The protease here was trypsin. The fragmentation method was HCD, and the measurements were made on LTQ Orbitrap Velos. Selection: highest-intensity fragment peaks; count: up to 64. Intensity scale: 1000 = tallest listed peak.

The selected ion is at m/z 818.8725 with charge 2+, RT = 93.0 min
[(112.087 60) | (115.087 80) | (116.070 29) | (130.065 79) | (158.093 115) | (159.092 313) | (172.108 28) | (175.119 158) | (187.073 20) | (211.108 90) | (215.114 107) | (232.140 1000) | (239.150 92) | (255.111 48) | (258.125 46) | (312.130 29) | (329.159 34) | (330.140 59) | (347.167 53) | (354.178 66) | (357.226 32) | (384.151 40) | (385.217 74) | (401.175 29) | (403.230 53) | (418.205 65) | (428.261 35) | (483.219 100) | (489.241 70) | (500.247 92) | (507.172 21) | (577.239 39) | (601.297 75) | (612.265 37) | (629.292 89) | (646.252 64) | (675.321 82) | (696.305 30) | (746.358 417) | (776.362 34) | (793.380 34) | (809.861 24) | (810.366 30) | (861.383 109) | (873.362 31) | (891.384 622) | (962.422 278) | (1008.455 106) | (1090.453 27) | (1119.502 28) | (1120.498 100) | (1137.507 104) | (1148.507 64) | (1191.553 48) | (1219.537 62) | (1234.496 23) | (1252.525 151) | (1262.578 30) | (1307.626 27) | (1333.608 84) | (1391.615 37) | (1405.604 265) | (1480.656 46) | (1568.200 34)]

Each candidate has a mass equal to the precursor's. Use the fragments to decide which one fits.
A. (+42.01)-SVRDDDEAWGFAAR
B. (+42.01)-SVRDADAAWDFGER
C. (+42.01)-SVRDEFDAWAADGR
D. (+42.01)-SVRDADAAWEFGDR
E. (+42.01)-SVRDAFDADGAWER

The answer is C, (+42.01)-SVRDEFDAWAADGR. Matches among the b and y ions: 6 for A, 5 for B, 20 for C, 6 for D and 5 for E.

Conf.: 99%
Peak labels: {"175.119": "y1", "232.140": "y2", "347.167": "y3", "418.205": "y4", "489.241": "y5", "675.321": "y6", "746.358": "y7", "861.383": "y8", "1008.455": "y9", "1137.507": "y10", "1252.525": "y11", "385.217": "b3", "500.247": "b4", "629.292": "b5", "776.362": "b6", "891.384": "b7", "962.422": "b8", "1148.507": "b9", "1219.537": "b10", "1405.604": "b12", "158.093": "y1-NH3", "215.114": "y2-NH3", "329.159": "y3-H2O", "330.140": "y3-NH3", "401.175": "y4-NH3", "696.305": "y12-NH3++", "211.108": "b2-H2O", "483.219": "b4-NH3", "612.265": "b5-NH3", "357.226": "a3", "601.297": "a5", "809.861": "precursor-H2O++", "810.366": "precursor-NH3++", "187.073": "int(DA)", "258.125": "int(AW)", "507.172": "int(DEFD)", "112.087": "immonium R-NH3", "159.092": "immonium W"}